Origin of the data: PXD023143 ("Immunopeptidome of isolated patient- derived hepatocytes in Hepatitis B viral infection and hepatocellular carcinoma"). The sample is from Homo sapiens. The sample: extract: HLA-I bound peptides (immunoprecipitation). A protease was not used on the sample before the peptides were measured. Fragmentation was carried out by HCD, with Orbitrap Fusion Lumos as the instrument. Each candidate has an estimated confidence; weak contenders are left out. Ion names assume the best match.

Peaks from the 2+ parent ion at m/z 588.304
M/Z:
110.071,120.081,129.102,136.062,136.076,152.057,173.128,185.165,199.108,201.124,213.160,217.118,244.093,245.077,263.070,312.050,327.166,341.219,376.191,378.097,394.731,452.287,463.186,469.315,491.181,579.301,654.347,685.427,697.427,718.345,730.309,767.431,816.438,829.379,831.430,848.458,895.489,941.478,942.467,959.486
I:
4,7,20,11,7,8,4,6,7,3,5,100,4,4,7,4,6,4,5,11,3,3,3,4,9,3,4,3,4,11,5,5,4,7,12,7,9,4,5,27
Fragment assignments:
  217.118 y2
  685.427 y6
  263.070 b2
  378.097 b3
  491.181 b4
  718.345 b6
  831.430 b7
  959.486 b8
  199.108 y2-H2O
  327.166 y3-H2O
  654.347 b6-CH4SO
  767.431 b7-CH4SO
  895.489 b8-CH4SO
  941.478 b8-H2O
  942.467 b8-NH3
  463.186 a4
  579.301 prec-H2O 2+
  185.165 internal VL-CO
  213.160 internal VL
  341.219 internal VLQ
  469.315 internal KVLQ
Candidate: M(+15.99)DDLKVLQPT
How sure: 0.99
PTMs: oxidation on M1; Chemical formula: C50H86N12O18S; Matched intensity: 68%; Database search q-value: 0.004; Protein: Long-chain-fatty-acid--CoA ligase 1 (ACSL1, P33121); Residues: 352-361; Neutral mass: 1174.593 Da